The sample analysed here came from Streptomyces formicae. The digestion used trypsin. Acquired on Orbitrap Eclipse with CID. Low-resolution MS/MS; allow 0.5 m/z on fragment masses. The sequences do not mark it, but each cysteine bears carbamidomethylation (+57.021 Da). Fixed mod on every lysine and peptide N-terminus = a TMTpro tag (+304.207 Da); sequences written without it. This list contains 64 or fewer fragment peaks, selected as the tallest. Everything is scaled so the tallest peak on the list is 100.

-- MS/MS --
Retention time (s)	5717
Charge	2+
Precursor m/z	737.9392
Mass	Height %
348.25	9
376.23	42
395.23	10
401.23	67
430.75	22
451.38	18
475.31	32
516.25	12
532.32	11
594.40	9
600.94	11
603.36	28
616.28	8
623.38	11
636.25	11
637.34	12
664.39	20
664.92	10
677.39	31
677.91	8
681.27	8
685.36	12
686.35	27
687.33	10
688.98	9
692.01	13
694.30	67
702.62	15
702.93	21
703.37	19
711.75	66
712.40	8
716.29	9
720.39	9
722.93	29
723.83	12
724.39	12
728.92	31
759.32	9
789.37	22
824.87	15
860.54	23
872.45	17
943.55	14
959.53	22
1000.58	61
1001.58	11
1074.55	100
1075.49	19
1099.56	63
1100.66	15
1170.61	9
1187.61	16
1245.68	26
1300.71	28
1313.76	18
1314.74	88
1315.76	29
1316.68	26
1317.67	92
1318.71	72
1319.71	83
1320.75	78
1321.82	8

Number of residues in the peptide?
Peptide length = 11 residues.

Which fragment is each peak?
a1 = 348.25, b1 = 376.23, y3 = 401.23, b2 = 475.31, y4 = 516.25, b3 = 532.32, b4 = 603.36, y6 = 686.35, y6 iso1 = 687.33, parent-H2O²⁺ = 728.92, b5 = 789.37, b6 = 860.54, y7 = 872.45, y8 = 943.55, b7 = 959.53, y9 = 1000.58, y9 iso1 = 1001.58, b8 = 1074.55, b8 iso1 = 1075.49, y10 = 1099.56, y10 iso1 = 1100.66, b9 = 1187.61, b10 = 1300.71

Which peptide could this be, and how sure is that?
AVGAWAVDLLR
Reliability: 99%

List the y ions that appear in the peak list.
y3, y4, y6, y7, y8, y9 and y10.

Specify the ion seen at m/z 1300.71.
For m/z 1300.71, the assignment is b10: the first 10 residues (AVGAWAVDLL), charge 1+.

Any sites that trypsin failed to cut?
No site was missed.

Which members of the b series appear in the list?
b1, b2, b3, b4, b5, b6, b7, b8, b9 and b10.